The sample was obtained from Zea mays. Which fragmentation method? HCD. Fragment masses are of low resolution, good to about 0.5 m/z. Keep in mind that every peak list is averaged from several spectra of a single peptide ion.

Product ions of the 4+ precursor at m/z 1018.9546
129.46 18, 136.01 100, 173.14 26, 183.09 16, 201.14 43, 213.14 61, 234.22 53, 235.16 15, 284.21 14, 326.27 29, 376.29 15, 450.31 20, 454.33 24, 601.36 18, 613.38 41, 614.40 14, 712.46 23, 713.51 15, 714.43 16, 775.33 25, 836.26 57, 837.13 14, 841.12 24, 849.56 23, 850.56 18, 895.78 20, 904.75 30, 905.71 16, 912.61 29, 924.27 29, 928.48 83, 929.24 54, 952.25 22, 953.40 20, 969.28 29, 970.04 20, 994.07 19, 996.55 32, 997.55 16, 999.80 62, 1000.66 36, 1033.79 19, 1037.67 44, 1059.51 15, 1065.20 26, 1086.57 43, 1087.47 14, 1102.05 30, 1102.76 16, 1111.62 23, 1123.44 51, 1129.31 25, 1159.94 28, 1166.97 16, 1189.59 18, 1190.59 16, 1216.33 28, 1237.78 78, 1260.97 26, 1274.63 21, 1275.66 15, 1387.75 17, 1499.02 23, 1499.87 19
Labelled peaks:
ion	m/z
Imm-Y	136.01
y26+++	999.80
y14++	836.26
y2	234.22
y28+++	1086.57
b2	201.14
y5	613.38
y8	996.55
y15++	904.75
a2	173.14
y22++	1260.97
y22+++	841.12
y7	849.56
y26++	1499.02
y6	712.46
y9	1111.62
y10	1274.63
y4	450.31
y11	1387.75
b2-H2O	183.09
y30+++	1166.97
y8 13C	997.55
b9-H2O	1059.51
y10 13C	1275.66
y5 13C	614.40
Plausible peptides:
#1 EAYPDIQM[Oxidation]ISNC[Carbamidomethyl]DGSSRPLDHPADLYDFHVYTDSK | firm
PTMs: oxidation on M8 and carbamidomethylation on C12 | Matched intensity: 42% | Cleavages seen: 16 of 34 | Order not shown by the fragments: E1-A2, Y3-D5, I6-Q7, M8-I9, S10-D13, G14-D20, P22-D24, T32-D33, S34-K35